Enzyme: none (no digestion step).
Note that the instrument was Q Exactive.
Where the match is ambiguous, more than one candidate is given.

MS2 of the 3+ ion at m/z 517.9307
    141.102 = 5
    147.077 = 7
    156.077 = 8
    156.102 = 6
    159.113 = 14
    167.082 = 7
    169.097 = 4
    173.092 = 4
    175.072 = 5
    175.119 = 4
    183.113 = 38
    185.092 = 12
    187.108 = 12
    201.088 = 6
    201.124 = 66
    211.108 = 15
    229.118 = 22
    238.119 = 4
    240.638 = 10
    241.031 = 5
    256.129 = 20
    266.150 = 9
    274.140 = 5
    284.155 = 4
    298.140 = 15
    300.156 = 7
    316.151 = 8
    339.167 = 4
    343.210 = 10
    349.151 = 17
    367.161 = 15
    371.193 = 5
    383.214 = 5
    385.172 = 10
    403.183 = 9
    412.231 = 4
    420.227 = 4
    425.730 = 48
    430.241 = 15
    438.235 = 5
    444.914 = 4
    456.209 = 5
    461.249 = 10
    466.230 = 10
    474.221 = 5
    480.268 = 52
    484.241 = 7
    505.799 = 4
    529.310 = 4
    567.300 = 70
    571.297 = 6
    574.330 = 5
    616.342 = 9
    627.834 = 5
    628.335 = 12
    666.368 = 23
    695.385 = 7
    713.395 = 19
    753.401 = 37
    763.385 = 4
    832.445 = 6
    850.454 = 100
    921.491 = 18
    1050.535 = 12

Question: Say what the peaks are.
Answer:
m/z 156.077: y1 +H
m/z 383.214: y3 +AR
m/z 480.268: y4 +P
m/z 240.638: y4^2
m/z 567.300: y5 +S
m/z 284.155: y5^2
m/z 666.368: y6 +V
m/z 753.401: y7 +S
m/z 850.454: y8 +P
m/z 425.730: y8^2
m/z 921.491: y9 +A
m/z 461.249: y9^2
m/z 1050.535: y10 +E
m/z 229.118: b2 +EV
m/z 316.151: b3 +S
m/z 403.183: b4 +S
m/z 832.445: y8-H2O
m/z 211.108: b2-H2O
m/z 298.140: b3-H2O
m/z 385.172: b4-H2O
m/z 484.241: b5-H2O
m/z 201.124: a2
m/z 141.102: AP-CO internal
m/z 147.077: SS-CO internal
m/z 159.113: VS-CO internal
m/z 167.082: PS-H2O internal
m/z 169.097: AP internal
m/z 173.092: EA-CO internal
m/z 175.072: SS internal
m/z 185.092: PS internal
m/z 187.108: VS internal
m/z 201.088: EA internal
m/z 238.119: APS-H2O internal
m/z 256.129: APS internal
m/z 274.140: VSS internal
m/z 300.156: VEA internal
m/z 371.193: PSVS internal
m/z 412.231: SPAR internal

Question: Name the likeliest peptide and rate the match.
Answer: EVSSVEAPSVSPARH 99%

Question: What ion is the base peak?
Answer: The signal at m/z 850.454 is annotated y8: the last 8 residues (PSVSPARH), charge 1+.